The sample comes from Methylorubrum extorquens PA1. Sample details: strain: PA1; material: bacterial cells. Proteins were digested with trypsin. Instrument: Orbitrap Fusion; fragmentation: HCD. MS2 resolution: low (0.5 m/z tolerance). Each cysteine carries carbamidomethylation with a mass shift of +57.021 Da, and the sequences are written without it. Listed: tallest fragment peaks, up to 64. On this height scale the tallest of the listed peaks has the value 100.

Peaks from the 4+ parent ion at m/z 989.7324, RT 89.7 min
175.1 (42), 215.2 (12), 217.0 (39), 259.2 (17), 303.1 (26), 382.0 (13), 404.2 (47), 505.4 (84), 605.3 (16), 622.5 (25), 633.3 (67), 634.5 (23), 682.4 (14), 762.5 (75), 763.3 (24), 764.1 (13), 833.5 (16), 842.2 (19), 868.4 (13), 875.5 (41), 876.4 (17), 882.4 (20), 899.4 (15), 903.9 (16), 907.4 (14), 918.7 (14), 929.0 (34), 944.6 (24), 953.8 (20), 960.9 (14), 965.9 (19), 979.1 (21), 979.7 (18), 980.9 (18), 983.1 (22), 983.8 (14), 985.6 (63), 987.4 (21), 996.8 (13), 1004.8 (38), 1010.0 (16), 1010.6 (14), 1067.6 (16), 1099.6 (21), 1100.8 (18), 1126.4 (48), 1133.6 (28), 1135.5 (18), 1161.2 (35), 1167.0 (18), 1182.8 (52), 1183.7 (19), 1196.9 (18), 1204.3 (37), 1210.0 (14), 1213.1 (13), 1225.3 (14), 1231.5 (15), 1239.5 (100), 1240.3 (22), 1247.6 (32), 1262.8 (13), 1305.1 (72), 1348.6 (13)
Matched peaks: 175.1 y1+ | 303.1 y2+ | 404.2 y3+ | 505.4 y4+ | 633.3 y5+ | 762.5 y6+ | 382.0 y6++ | 875.5 y7+ | 1004.8 y8+ | 1133.6 y9+ | 903.9 y23+++ | 1210.0 y31+++ | 217.0 b2+ | 1247.6 b11+ | 1126.4 b20++ | 1182.8 b21++ | 1239.5 b22++ | 1305.1 b23++ | 899.4 b24+++ | 1348.6 y11+ or b24++ | 985.6 prec-H2O++++ | 763.3 y6+ M+1 | 876.4 y7+ M+1
Best match: SEIETVYRPDGGPFFDRNGLLLMSQEELEQTTQR
Conf.: confident, 99%
Theoretical neutral mass: 3954.9058 Da | Mass error: -1.3 ppm | Intensity explained: 56% | Cleavages seen: 17 of 33 | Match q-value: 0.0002 | Measured neutral mass: 3954.900 Da | Order not shown by the fragments: S1-E2, E4-G11, G12-L20